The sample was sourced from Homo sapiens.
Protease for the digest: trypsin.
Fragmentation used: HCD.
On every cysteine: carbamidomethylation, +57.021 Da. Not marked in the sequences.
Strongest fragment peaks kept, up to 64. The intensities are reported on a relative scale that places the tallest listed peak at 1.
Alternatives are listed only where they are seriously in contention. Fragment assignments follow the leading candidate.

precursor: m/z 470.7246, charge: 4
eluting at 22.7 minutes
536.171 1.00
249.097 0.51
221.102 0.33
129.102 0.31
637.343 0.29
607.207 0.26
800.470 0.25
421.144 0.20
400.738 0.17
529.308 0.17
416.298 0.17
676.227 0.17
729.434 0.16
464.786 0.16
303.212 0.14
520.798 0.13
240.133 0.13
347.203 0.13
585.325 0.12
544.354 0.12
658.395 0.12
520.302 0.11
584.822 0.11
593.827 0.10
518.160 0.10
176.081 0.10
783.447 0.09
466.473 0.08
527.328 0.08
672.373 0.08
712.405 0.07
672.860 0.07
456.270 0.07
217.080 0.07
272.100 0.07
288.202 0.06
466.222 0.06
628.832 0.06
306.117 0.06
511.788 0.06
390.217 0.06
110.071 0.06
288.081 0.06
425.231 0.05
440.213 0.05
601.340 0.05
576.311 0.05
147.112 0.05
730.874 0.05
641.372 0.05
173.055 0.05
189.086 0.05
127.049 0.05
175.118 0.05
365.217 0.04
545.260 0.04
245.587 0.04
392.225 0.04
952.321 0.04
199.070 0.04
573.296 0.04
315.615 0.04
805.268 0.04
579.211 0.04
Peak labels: y1 at 147.112, y2 at 303.212, y3 at 416.298, y4 at 544.354, y5 at 658.395, y6 at 729.434, y6++ at 365.217, y7 at 800.470, y7++ at 400.738, y8++ at 464.786, y9++ at 529.308, y10++ at 593.827, y11++ at 637.343, y11+++ at 425.231, y12++ at 672.860, b2 at 249.097, b3 at 306.117, b4 at 421.144, b5 at 536.171, b6 at 607.207, b9 at 952.321, y1-H2O at 129.102, y4-NH3 at 527.328, y5-NH3 at 641.372, y6-NH3 at 712.405, y7-NH3 at 783.447, y7-NH3++ at 392.225, y8-NH3++ at 456.270, y9-H2O++ at 520.302, y9-NH3++ at 520.798, y10-H2O++ at 584.822, y11-NH3++ at 628.832, b5-H2O at 518.160, b7-H2O at 676.227, b8-H2O at 805.268, a2 at 221.102, a6 at 579.211, precursor-H2O++++ at 466.222, precursor-NH3++++ at 466.473, internal GD at 173.055, internal SE-CO at 189.086, internal SE-H2O at 199.070, internal SE at 217.080, internal GDD at 288.081, immonium H at 110.071, y10-H2O++ iso1 at 585.325
Candidates:
#1 (pyro)-QHGDDASEEKAANQIRK - 0.99
Modifications: cyclisation to pyroglutamate on the N-terminus
Calculated mass: 1878.8820 Da
Source protein: Inositol hexakisphosphate kinase 2 (IP6K2, Q9UHH9)
Location: 227-243
Measured neutral mass: 1878.869 Da
Order not fixed by the main ion series: Q1-H2